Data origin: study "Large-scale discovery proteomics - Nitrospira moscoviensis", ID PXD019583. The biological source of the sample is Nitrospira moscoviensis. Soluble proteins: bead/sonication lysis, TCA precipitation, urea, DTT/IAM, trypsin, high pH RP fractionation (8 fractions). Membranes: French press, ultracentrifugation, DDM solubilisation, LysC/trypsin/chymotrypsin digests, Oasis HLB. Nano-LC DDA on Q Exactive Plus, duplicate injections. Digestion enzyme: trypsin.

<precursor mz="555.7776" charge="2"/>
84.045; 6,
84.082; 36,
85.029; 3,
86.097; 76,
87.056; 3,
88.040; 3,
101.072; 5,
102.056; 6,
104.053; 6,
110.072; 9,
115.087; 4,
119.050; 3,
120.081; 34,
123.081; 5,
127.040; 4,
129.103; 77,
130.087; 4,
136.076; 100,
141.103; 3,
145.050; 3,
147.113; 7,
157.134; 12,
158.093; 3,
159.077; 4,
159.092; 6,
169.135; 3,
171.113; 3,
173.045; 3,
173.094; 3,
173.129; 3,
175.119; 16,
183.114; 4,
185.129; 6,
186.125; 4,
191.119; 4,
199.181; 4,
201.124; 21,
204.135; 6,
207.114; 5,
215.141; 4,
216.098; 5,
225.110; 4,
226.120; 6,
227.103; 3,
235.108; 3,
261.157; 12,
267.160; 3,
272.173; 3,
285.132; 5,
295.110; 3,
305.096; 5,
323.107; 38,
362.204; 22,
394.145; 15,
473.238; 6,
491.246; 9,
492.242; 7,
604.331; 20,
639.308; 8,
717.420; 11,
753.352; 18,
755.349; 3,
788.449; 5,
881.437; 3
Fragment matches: 147.113 -> y1+ +K, 204.135 -> y2+ +G, 261.157 -> y3+ +G, 362.204 -> y4+ +T, 491.246 -> y5+ +E, 604.331 -> y6+ +I, 717.420 -> y7+ +I, 788.449 -> y8+ +A, 323.107 -> b2+ +[Formyl]-MY, 394.145 -> b3+ +A, 129.103 -> y1-H2O+, 130.087 -> y1-NH3+, 186.125 -> y2-H2O+, 473.238 -> y5-H2O+, 305.096 -> b2-H2O+, 295.110 -> a2+, 157.134 -> internal-AI-CO, 159.077 -> internal-TG, 185.129 -> internal-AI, 207.114 -> internal-YA-CO, 216.098 -> internal-TGG, 235.108 -> internal-YA, 84.045 -> E-H2O immonium, 84.082 -> K-NH3 immonium, 86.097 -> L/I immonium, 102.056 -> E immonium, 104.053 -> M immonium, 136.076 -> Y immonium
Peptide: [Formyl]-MYAIIETGGK [0.85]
Modifications: formylation on the N-terminus
Molecular formula: C49H79N11O16S
Precursor mass error: -1.8 ppm
Share of listed intensity explained: 70%
Backbone bonds with an ion: 8 of 9
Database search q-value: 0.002
Protein's organism: Nitrospira moscoviensis
Observed mass: 1109.541 Da
Stretches of unproven order: M1-Y2